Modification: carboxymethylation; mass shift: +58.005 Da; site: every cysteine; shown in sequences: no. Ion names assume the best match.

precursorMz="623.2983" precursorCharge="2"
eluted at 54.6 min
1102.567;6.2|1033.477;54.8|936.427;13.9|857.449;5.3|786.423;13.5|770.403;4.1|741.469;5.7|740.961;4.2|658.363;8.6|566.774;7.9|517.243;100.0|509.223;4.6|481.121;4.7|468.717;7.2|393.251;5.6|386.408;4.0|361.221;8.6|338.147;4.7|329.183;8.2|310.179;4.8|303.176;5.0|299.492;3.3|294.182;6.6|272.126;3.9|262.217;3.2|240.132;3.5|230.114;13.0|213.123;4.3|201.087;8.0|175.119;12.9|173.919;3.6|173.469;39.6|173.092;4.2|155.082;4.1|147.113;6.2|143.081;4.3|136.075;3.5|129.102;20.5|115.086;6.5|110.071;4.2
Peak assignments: {"175.119": "y1 +R", "361.221": "y3 +SV", "936.427": "y8", "468.717": "y8^2+", "1033.477": "y9 +P", "517.243": "y9^2+", "566.774": "y10^2+ +V", "213.123": "b2 +[+42.0106]-AV", "310.179": "b3 +P", "155.082": "int PG"}
Hits:
1) [+42.0106]-AVPGCNKDSVR (prob. 99%)
Mods: acetylation on the N-terminus
Molecular formula: C50H84N16O19S
Precursor mass error: +0.1 ppm
Source protein: Protein SREK1IP1 (SREK1IP1, Q8N9Q2)
Residues: 2-12
Taxon: Homo sapiens
Precursor neutral mass: 1244.582 Da
Order not shown by the fragments: G4-D8, S9-V10

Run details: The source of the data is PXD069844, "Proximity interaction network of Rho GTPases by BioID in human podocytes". The sample is from Homo sapiens. Sample conditions: material: immortalized podocytes, streptavidin pulldown; treatment: BioID bait Cdc42; genotype: wild type. The protease here was trypsin. Acquisition was done on Orbitrap Fusion.